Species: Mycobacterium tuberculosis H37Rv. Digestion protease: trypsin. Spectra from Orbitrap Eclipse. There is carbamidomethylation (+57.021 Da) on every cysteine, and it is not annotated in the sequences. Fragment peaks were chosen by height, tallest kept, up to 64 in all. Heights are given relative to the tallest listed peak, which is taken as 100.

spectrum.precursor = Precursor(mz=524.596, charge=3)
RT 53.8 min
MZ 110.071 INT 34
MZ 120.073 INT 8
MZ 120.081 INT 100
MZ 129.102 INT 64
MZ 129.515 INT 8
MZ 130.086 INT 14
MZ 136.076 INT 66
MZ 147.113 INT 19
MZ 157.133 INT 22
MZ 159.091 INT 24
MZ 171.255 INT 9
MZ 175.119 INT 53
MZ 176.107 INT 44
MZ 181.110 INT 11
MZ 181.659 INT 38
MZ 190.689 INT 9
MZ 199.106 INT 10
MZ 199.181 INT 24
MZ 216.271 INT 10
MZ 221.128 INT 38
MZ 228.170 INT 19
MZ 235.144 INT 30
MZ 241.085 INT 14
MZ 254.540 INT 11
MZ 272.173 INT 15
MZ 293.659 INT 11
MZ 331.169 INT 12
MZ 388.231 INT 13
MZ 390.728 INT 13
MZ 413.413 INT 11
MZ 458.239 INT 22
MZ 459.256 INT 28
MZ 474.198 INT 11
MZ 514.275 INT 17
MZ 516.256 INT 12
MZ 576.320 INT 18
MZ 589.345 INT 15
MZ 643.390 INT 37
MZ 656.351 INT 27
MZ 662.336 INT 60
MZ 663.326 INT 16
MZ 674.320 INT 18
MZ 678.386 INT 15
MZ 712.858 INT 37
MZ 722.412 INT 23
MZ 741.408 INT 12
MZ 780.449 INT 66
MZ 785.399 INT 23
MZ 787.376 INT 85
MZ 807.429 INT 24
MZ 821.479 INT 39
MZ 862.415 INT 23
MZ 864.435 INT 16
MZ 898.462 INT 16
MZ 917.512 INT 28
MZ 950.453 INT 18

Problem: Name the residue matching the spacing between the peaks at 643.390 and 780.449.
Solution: A gap of 137.059 fits histidine (H), residue mass 137.059.

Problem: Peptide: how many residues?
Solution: Residue count: 13.

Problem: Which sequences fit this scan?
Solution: FTGDYAHHNLLQR 99%

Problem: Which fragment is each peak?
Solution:
mz,ion
175.119,y(1)
643.390,y(5)
780.449,y(6)
390.728,y(6)++
917.512,y(7)
459.256,y(7)++
662.336,y(11)++
712.858,y(12)++
221.128,a(2)
110.071,imm H
120.081,imm F
136.076,imm Y

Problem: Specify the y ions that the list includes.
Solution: y1, y5, y6, y7, y11 and y12.

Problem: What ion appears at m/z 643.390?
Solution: m/z 643.390 is identified as y(5), representing the last 5 residues (NLLQR), charge 1+.